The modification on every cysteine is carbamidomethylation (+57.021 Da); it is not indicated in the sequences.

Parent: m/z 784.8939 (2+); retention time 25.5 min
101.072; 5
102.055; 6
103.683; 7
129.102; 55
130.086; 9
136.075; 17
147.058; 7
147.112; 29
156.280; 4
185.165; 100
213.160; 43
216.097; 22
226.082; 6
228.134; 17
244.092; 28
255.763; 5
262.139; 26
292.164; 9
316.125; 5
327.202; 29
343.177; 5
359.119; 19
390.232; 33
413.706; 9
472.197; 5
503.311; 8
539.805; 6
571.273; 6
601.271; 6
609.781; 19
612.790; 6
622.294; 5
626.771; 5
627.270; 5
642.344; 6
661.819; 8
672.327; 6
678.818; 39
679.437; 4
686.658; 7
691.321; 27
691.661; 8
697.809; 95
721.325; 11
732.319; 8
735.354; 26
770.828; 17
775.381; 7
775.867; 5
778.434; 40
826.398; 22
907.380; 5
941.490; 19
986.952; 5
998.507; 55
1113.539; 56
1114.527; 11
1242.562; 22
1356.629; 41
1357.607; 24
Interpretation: VLNEDGYSSTIKDK
Reliability: 99%
Lower-ranked matches: none in contention
PTMs: none
Elemental formula: C67H109N17O26
Precursor error: +0.2 ppm
Neutral mass: 1567.773 Da
Residues whose order the peaks leave open: S8-T10
Fragment matches:
102.055 imm E
129.102 y1-H2O
130.086 y1-NH3
136.075 imm Y
147.112 y1
185.165 a2
213.160 b2
216.097 internal-NE-CO
226.082 internal-NE-H2O
228.134 internal-LN
244.092 internal-NE
262.139 y2
327.202 b3
359.119 internal-NED
390.232 y3
503.311 y4
571.273 b5
612.790 y11-H2O^2
678.818 y12^2
735.354 y13^2
778.434 y7
941.490 y8
998.507 y9
1113.539 y10
1242.562 y11
1356.629 y12

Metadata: The sample is from Homo sapiens. Recorded for this sample: material: ejaculated spermatozoa. Digest: trypsin. Fragment ions were generated by HCD.